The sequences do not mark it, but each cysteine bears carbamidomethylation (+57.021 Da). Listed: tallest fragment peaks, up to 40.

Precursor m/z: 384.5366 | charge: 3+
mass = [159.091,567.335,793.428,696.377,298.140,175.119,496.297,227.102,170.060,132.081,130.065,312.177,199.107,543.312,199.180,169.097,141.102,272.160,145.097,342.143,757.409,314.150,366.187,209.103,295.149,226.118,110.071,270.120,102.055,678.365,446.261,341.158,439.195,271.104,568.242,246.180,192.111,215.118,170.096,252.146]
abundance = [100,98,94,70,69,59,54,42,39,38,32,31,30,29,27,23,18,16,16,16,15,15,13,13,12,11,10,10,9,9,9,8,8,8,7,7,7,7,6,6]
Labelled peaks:
y1 +R	175.119
y2 +H	312.177
y3(2+) +A	192.111
y4 +I	496.297
y5 +A	567.335
y6 +E	696.377
y7 +P	793.428
y2-NH3	295.149
y3-NH3	366.187
y6-H2O	678.365
b2-H2O	270.120
b3-H2O	341.158
int. AP-CO	141.102
int. AP	169.097
int. PE-CO	199.107
int. AH	209.103
int. PE	227.102
int. APE	298.140
imm. E	102.055
imm. H	110.071
imm. W	159.091
Call: WTAPEAIAHR 99%
Mods: none | Molecular formula: C52H78N16O14 | Mass error: -0.3 ppm | Residues whose order the peaks leave open: W1-A3

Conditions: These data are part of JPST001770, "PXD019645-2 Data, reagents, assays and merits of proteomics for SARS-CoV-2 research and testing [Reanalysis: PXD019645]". Cell line proteomes, deep-scale with peptide fractionation; LC-MS/MS on an Orbitrap Fusion Lumos; reanalysed with MaxQuant. Peptides were generated by digestion with trypsin. Run on Orbitrap Fusion Lumos.